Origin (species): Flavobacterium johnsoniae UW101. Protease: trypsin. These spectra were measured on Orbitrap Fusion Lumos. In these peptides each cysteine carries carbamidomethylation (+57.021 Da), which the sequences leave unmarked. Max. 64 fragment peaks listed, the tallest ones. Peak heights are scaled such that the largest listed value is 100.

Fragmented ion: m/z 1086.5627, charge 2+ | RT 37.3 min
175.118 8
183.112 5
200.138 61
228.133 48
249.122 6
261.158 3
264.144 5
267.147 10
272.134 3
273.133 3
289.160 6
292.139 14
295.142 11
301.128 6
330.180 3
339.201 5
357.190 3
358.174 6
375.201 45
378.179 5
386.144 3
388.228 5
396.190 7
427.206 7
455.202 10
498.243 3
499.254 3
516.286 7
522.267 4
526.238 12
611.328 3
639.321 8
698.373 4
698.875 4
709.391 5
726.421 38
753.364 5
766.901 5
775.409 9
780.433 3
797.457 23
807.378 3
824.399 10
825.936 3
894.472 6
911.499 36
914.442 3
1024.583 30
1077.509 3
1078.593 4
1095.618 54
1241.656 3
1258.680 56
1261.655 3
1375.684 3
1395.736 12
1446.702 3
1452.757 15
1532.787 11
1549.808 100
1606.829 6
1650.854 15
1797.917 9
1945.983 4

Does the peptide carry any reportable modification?
Nope.

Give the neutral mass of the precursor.
Computed: 2171.111 Da. Method: (m/z − 1.00728) × 2.

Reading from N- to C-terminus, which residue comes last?
R, arginine.

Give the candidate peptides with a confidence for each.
{"NIFFTPGHYALNAPIQVNR": "very strong, 99%"}

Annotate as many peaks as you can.
175.118: y1, 289.160: y2, 388.228: y3, 516.286: y4, 726.421: y6, 797.457: y7, 911.499: y8, 1024.583: y9, 1095.618: y10, 1258.680: y11, 1395.736: y12, 698.373: y12(2+), 1452.757: y13, 1549.808: y14, 775.409: y14(2+), 1650.854: y15, 825.936: y15(2+), 1797.917: y16, 228.133: b2, 375.201: b3, 522.267: b4, 914.442: b8, 1077.509: b9, 1446.702: b13, 272.134: y2-NH3, 499.254: y4-NH3, 709.391: y6-NH3, 780.433: y7-NH3, 894.472: y8-NH3, 1078.593: y10-NH3, 1241.656: y11-NH3, 1532.787: y14-NH3, 766.901: y14-NH3(2+), 357.190: b3-H2O, 358.174: b3-NH3, 200.138: a2, 249.122: internal-FT, 261.158: internal-IF, 267.147: internal-FF-CO, 273.133: internal-HY-CO, 292.139: internal-PGH, 295.142: internal-FF, 301.128: internal-HY, 339.201: internal-PIQ, 378.179: internal-FFT-H2O, 396.190: internal-FFT, 455.202: internal-PGHY, 526.238: internal-PGHYA, 639.321: internal-PGHYAL, 698.875: y12(2+)+i

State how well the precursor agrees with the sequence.
Against the calculated m/z of 1086.5711, the error is -7.7 ppm.

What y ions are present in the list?
y1, y2, y3, y4, y6, y7, y8, y9, y10, y11, y12, y13, y14, y15 and y16.